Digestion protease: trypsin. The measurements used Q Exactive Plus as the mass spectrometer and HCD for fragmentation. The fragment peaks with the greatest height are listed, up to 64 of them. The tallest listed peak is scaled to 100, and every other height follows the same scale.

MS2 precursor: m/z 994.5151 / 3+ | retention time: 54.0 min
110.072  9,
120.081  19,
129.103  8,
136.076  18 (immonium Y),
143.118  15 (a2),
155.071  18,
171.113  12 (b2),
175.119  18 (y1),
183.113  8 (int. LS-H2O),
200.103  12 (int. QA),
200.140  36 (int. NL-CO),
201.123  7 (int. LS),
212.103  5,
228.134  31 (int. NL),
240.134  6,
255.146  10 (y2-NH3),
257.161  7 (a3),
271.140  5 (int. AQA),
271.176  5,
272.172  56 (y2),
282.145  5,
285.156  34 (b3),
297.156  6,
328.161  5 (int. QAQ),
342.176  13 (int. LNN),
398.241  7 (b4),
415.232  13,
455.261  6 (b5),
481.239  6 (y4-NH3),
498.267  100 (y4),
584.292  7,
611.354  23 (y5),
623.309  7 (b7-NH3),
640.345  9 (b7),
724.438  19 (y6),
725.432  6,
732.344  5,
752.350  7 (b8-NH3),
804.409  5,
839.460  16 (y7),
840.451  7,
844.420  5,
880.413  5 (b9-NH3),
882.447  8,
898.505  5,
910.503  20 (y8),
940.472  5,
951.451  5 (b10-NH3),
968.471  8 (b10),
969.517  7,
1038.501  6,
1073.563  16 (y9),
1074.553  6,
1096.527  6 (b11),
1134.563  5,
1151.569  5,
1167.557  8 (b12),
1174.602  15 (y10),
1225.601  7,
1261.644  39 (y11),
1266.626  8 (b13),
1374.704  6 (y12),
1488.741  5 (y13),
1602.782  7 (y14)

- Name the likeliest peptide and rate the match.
  #1 AVNLGNAEQAQAVLNNLSTYADLIPEPR [very strong]